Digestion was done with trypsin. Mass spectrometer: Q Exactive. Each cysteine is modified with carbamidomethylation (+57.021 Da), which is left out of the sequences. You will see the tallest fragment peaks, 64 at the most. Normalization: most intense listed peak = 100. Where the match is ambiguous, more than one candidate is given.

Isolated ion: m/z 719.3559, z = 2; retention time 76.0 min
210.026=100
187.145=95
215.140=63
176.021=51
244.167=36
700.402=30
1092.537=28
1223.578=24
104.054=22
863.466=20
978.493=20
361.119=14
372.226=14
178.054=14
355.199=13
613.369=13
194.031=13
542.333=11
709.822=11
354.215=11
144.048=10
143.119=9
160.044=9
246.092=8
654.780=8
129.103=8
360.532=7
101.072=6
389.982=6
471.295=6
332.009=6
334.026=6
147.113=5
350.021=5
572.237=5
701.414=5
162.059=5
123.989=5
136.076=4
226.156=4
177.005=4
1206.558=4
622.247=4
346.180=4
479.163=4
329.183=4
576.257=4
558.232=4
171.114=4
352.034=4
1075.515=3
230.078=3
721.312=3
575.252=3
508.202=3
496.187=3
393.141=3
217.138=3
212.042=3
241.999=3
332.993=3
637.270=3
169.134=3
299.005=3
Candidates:
1. TLMNDYSAAVQPK (very strong)
Elemental formula: C62H100N16O21S
Calculated monoisotopic mass: 1436.6970 Da
Error: +0.2 ppm
Matched intensity: 61%
Backbone bonds with an ion: 11 of 12
Observed mass: 1436.697 Da
Interpreted peaks: [(101.072, "immonium Q"), (104.054, "immonium M"), (129.103, "y1-H2O"), (136.076, "immonium Y"), (143.119, "int. AV-CO"), (147.113, "y1"), (171.114, "int. AV"), (187.145, "a2"), (215.140, "b2"), (226.156, "y2-H2O"), (230.078, "int. ND"), (244.167, "y2"), (246.092, "int. MN"), (329.183, "int. SAAV"), (346.180, "b3"), (354.215, "y3-H2O"), (355.199, "y3-NH3"), (361.119, "int. MND"), (372.226, "y3"), (393.141, "int. NDY"), (471.295, "y4"), (542.333, "y5"), (575.252, "b5"), (613.369, "y6"), (700.402, "y7"), (863.466, "y8"), (978.493, "y9"), (1075.515, "y10-NH3"), (1092.537, "y10"), (1206.558, "y11-NH3"), (1223.578, "y11")]